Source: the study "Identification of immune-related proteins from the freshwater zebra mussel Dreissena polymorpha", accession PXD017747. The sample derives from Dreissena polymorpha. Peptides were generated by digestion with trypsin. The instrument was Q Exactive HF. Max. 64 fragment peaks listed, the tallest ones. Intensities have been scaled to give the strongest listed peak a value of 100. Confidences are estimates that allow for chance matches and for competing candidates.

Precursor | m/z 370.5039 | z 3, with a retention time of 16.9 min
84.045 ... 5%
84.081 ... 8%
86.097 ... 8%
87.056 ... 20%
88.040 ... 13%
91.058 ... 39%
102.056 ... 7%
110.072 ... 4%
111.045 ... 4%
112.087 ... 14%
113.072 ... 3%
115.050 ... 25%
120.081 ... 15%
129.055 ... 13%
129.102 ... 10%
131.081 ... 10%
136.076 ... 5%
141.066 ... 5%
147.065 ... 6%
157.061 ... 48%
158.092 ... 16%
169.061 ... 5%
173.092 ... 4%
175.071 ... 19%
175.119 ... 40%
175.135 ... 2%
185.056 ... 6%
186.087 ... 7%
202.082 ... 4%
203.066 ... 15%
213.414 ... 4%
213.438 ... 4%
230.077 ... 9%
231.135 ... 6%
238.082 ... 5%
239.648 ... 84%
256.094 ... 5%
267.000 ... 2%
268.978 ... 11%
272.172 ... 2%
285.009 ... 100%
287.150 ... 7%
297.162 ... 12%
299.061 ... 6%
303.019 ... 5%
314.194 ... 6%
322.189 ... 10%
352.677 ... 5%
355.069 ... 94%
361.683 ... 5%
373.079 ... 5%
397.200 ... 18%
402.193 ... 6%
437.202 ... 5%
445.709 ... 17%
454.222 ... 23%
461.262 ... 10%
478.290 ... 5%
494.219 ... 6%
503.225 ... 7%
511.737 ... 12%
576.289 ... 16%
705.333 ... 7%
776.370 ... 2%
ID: SDNAEDFRR
ID confidence: 0.99
Calculated monoisotopic mass: 1108.4897 Da
Bonds covered: 7 of 8
Organism: Dreissena polymorpha
Observed mass: 1108.490 Da
Marked peaks:
y1+ 175.119
y3+ 478.290
y3++ 239.648
y4++ 297.162
y5++ 361.683
y6++ 397.200
y7++ 454.222
y8++ 511.737
b2+ 203.066
y1-NH3+ 158.092
y2-NH3+ 314.194
y3-NH3+ 461.262
y3-NH3++ 231.135
y4-NH3+ 576.289
y5-NH3+ 705.333
y5-H2O++ 352.677
y6-NH3+ 776.370
y7-NH3++ 445.709
y8-NH3++ 503.225
b2-H2O+ 185.056
a2+ 175.071
Imm-E-H2O 84.045
Imm-N 87.056
Imm-D 88.040
Imm-E 102.056
Imm-R-NH3 112.087
Imm-F 120.081